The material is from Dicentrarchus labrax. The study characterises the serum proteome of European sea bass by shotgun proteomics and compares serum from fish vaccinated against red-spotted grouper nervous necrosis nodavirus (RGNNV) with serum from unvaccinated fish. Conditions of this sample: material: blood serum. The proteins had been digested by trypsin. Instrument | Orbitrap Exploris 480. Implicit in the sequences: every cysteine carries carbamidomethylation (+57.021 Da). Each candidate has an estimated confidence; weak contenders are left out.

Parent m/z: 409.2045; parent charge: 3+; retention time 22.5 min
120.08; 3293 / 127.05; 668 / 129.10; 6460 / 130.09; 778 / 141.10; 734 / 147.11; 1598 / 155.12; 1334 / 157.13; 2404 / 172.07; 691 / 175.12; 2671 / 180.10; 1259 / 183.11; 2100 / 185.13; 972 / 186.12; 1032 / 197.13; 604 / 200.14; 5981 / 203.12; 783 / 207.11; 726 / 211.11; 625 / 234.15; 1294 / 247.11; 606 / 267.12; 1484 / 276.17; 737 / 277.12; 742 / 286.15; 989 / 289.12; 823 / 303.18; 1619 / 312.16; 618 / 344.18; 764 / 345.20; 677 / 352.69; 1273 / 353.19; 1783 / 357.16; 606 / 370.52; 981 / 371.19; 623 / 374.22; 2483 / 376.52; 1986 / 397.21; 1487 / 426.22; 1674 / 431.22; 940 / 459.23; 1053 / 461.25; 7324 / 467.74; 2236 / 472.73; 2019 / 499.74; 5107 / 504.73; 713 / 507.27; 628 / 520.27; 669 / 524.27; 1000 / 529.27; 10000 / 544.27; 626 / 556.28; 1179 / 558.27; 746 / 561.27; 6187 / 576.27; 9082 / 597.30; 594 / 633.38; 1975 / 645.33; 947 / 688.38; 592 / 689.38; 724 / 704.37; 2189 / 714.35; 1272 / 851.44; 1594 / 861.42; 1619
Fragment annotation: y5 (576.27) | y4 (461.25) | a2 (200.14) | y8^2+ (499.74) | imm. F (120.08) | y1 (175.12) | y3 (374.22) | y8-CH4SO^2+ (467.74) | y6 (704.37) | y7^2+ (426.22) | y2 (303.18) | y7 (851.44) | y6^2+ (352.69) | y9^2+ (556.28) | y2-NH3 (286.15) | y5-H2O (558.27) | int(FK) (276.17) | b2-NH3 (211.11) | y9^3+ (371.19) | b3-H2O (357.16)
Peptide matches:
* NLM(+15.99)FKDSAQR 0.99
Mods: oxidation on M3; Calculated mass: 1224.5921 Da; Error: -0.4 ppm; Share of listed intensity explained: 44%; Backbone bonds with an ion: 9 of 9; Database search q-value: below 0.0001; Measured neutral mass: 1224.592 Da